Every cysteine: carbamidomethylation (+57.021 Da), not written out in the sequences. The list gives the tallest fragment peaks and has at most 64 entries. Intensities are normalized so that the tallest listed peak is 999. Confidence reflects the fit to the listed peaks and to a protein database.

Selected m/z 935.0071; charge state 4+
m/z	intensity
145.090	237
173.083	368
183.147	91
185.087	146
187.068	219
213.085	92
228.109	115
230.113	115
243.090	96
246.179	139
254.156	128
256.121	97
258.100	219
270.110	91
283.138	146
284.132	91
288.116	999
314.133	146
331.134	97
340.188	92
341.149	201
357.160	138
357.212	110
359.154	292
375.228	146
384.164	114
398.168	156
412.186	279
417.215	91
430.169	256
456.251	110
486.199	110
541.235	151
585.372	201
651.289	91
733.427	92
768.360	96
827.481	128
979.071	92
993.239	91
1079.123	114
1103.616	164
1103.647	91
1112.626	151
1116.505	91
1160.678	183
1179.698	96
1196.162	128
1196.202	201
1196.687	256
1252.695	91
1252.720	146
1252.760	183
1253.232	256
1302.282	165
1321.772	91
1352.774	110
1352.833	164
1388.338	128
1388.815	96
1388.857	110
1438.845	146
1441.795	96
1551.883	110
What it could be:
  TADAAGDGTTTATVLAYSIFKEGLRNITAGANPIEVK (fairly high, 90%)
Chemical formula: C163H266N44O56; Calculated monoisotopic mass: 3735.9319 Da; Error: +18.0 ppm; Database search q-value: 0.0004; Observed mass: 3735.999 Da; Stretches of unproven order: T1-D3, A5-T9, S18-I19, F20-N26, I27-A29, G30-N32, P33-I34, V36-K37
Labelled peaks: 230.113: int TAG, 246.179: y2, 270.110: b3-H2O, 288.116: b3, 331.134: int GDGT, 340.188: int PIE, 341.149: b4-H2O, 357.212: y3-H2O, 359.154: b4, 375.228: y3, 412.186: b5-H2O, 585.372: y5, 827.481: y8, 979.071: y18++, 993.239: y28+++, 1079.123: y20++, 1112.626: y11, 1116.505: b13-H2O, 1160.678: y21++, 1196.162: y22++, 1252.695: y23++, 1302.282: y24++, 1352.774: y25++, 1388.338: y26++, 1388.857: y26++ isotope, 1438.845: y27++

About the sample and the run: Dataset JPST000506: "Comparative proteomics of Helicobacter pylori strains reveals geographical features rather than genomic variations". Conditions of this sample: organism: Helicobacter pylori. Digestion of the proteins employed trypsin.